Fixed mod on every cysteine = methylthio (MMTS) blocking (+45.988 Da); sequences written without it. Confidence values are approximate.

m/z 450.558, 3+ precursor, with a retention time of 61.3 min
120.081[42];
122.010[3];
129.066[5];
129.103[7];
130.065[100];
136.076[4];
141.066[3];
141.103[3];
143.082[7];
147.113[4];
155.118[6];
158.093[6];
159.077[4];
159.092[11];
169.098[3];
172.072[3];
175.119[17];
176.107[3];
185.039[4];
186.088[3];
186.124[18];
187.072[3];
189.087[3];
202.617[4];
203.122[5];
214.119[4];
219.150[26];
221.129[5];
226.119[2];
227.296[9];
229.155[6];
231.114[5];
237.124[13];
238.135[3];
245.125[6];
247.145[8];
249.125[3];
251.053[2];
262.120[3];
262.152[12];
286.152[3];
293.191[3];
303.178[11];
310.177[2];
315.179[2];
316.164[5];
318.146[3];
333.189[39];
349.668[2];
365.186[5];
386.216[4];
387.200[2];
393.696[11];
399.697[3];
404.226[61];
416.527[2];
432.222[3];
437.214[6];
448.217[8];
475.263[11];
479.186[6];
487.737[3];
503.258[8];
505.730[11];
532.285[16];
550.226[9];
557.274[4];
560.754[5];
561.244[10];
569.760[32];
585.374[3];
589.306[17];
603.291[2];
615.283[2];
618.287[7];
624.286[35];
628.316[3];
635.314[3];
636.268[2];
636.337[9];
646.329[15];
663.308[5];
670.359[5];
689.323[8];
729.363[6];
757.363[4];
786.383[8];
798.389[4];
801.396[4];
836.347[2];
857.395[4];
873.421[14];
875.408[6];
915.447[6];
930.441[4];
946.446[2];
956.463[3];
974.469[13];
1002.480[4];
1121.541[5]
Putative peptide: VFTSWT[Dehydrated]GGGAAASR
Chance of being right: 0.90
Calculated monoisotopic mass: 1348.6524 Da | Explained intensity: 41% | Bond coverage: 12 of 13 | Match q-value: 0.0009 | Source protein: Protease 1 (P15636) | Residues: 435-448 | Organism: Achromobacter lyticus
Fragment assignments: imm(F) at 120.081; y1-NH3 at 158.093; imm(W) at 159.092; int(GGG) at 172.072; y1 at 175.119; int(GGA) at 186.088; y4(2+) at 202.617; int(AAA) at 214.119; a2 at 219.150; y5(2+) at 238.135; y2-NH3 at 245.125; b2 at 247.145; y2 at 262.152; y7-H2O(2+) at 286.152; y3-H2O at 315.179; y3-NH3 at 316.164; y3 at 333.189; y9(2+) at 365.186; y4-H2O at 386.216; y4-NH3 at 387.200; y4 at 404.226; y5 at 475.263; y6 at 532.285; y7 at 589.306; b5-H2O at 603.291; y8-H2O at 628.316; y8 at 646.329; y9 at 729.363; b9-H2O at 857.395; b9 at 875.408; y10 at 915.447; b10 at 946.446; y11 at 1002.480

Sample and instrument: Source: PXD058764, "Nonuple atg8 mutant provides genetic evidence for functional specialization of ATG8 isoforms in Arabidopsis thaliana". The sample was sourced from Arabidopsis thaliana. Experimental condition: strain: Col-0; material: seedlings, 7-day-old; extract: streptavidin pull-down of biotinylated proteins, on-bead trypsin digest. Digestion of the proteins employed trypsin. The measurements used Orbitrap Exploris 480 as the mass spectrometer and HCD for fragmentation.